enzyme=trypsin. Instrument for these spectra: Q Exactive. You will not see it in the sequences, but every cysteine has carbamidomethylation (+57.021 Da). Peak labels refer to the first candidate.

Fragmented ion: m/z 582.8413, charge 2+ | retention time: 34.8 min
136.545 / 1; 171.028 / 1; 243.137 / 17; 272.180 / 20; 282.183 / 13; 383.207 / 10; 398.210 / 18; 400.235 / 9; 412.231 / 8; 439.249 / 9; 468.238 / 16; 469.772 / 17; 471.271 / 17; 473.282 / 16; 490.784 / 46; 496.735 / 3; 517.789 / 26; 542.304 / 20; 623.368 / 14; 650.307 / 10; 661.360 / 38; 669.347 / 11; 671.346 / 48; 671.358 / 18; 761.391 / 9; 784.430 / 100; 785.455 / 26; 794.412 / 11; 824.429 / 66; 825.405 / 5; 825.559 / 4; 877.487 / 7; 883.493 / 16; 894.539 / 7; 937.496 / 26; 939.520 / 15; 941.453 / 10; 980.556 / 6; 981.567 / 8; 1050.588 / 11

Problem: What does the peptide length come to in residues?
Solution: Length: 11 residues.

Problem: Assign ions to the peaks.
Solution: 400.235 -> y_3, 471.271 -> y_4, 542.304 -> y_5, 671.346 -> y_6, 784.430 -> y_7, 883.493 -> y_8, 980.556 -> y_9, 490.784 -> y_9 2+, 282.183 -> b_3, 623.368 -> b_6, 383.207 -> y_3-NH3, 517.789 -> y_10-NH3 2+

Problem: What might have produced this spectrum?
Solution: LAPVLEAAQPR
Estimated confidence: 99%

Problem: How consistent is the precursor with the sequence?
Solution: Error in ppm: +1.5 (calculated m/z 582.8404).